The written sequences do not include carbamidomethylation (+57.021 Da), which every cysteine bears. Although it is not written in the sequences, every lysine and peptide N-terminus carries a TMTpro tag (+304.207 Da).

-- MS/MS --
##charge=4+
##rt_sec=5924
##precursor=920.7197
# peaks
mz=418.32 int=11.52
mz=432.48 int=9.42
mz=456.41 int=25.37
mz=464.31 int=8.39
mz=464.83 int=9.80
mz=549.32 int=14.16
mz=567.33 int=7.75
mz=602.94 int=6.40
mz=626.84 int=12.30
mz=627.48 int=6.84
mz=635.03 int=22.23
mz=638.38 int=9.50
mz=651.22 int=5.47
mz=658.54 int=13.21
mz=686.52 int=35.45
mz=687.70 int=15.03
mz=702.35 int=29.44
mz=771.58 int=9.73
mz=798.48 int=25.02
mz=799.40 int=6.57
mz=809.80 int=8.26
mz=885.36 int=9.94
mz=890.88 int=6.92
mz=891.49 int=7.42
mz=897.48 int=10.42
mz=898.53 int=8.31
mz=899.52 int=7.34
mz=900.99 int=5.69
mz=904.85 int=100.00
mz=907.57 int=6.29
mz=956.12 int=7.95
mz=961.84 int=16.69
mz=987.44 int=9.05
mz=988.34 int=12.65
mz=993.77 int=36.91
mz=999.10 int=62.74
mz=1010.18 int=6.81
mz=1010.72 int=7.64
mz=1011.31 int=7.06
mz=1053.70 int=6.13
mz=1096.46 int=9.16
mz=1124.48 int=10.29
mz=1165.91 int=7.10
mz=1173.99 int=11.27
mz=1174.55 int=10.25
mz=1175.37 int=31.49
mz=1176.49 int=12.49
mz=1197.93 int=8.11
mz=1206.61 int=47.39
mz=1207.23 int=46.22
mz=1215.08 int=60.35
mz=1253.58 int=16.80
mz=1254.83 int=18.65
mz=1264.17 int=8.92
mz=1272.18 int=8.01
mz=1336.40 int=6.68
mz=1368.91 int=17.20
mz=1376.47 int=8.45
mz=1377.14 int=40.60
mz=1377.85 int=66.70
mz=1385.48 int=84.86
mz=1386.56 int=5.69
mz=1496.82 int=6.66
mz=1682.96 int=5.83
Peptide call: LM[Oxidation]HPQPEDPAKESVQDENLVFEEFAR (90%)
Elemental formula: C150[13C]14H253N37[15N]4O52S; Monoisotopic mass: 3678.8485 Da; Precursor error: +0.3 ppm; Matched intensity: 29%; Backbone bonds with an ion: 13 of 25; Protein match: S-arrestin (Sag, P20443); Location: 356-381; Order taken from the database: M2-H3, P4-Q5, P6-E7, P9-E12, S13-V14, Q15-D16, V20-F21, E23-R26
Annotation:
* 418.32 = b1
* 464.31 = b5++
* 627.48 = y10++
* 635.03 = b8++
* 651.22 = y5
* 702.35 = b3
* 771.58 = b15+++ or a4
* 798.48 = y6 or y13++
* 809.80 = b16+++
* 890.88 = b18+++
* 897.48 = y7
* 993.77 = y23+++
* 1053.70 = b22+++
* 1124.48 = y9
* 1206.61 = y18++
* 1253.58 = y10
* 1264.17 = y19++
* 1368.91 = y11 or y21-NH3++
* 1377.14 = y21++
* 1496.82 = y12
* 1682.96 = y14

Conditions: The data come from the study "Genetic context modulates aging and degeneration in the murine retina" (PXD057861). This one is from Mus musculus. Proteolysis was carried out with trypsin. Instrument and fragmentation method: Orbitrap Eclipse, CID. Fragment tolerance: 0.5 m/z.